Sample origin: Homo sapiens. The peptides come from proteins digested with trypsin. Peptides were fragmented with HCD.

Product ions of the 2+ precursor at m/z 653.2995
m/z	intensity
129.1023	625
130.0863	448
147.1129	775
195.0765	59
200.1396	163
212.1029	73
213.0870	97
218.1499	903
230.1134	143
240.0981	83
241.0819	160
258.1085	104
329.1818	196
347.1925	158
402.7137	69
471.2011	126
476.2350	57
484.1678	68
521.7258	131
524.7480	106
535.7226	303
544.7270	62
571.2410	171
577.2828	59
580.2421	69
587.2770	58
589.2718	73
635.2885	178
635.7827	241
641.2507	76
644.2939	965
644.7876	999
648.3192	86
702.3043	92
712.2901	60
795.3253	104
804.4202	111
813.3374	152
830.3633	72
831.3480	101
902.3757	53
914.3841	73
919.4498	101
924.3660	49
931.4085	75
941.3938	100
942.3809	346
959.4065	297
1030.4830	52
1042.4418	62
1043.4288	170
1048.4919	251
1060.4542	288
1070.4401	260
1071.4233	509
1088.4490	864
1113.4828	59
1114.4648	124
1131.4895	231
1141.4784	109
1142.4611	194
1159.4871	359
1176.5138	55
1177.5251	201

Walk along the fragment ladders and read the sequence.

Charge 2+ and m/z 653.2995 put the neutral mass of the precursor at 1304.584 Da.

y series read C-terminus first; origin at water plus a proton (19.018):
y1 147.1129: +128.0951 = K
y2 218.1499: +71.0370 = A
y3 347.1925: +129.0426 = E
y4 476.2350: +129.0425 = E
y5 577.2828: +101.0478 = T
y6 648.3192: +71.0364 = A
y7 804.4202: +156.1010 = R
y8 919.4498: +115.0296 = D
y9 1048.4919: +129.0421 = E
y10 1177.5251: +129.0332 = E
Interval from the last y ion to the full peptide (MH+): 128.07 = Q

With a proton (1.007) as the starting point, the b ladder from the N-terminus reads:
b2 258.1085: +257.1012 = maybe A + W, or C(+57.02) + P, or E + Q; order not shown
b? 830.3633: +572.2548 = a stretch of undetermined residues
b? 959.4065: +129.0432 = E
b? 1088.4490: +129.0425 = E
b? 1159.4871: +71.0381 = A
Taking water and the last b ion from MH+ leaves 128.09 = K

Match = QEEDRATEEAK, mass (calc.) = 1304.584 Da.

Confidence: very high
Identified fragments: 129.1023: y1-H2O | 130.0863: y1-NH3 | 147.1129: y1 | 200.1396: y2-H2O | 218.1499: y2 | 230.1134: a2 | 240.0981: b2-H2O | 241.0819: b2-NH3 | 258.1085: b2 | 329.1818: y3-H2O | 347.1925: y3 | 402.7137: y7^2 | 471.2011: b8-H2O^2 | 476.2350: y4 | 484.1678: b4-H2O | 524.7480: y9^2 | 535.7226: b9-H2O^2 | 544.7270: b9^2 | 571.2410: b10-H2O^2 | 577.2828: y5 | 580.2421: b10^2 | 589.2718: y10^2 | 641.2507: b5-NH3 | 644.2939: parent-H2O^2 | 644.7876: parent-NH3^2 | 648.3192: y6 | 712.2901: b6-NH3 | 804.4202: y7 | 813.3374: b7-NH3 | 830.3633: b7 | 919.4498: y8 | 931.4085: a8 | 941.3938: b8-H2O | 942.3809: b8-NH3 | 959.4065: b8 | 1030.4830: y9-H2O | 1048.4919: y9 | 1060.4542: a9 | 1070.4401: b9-H2O | 1071.4233: b9-NH3 | 1088.4490: b9 | 1131.4895: a10 | 1141.4784: b10-H2O | 1142.4611: b10-NH3 | 1159.4871: b10 | 1177.5251: y10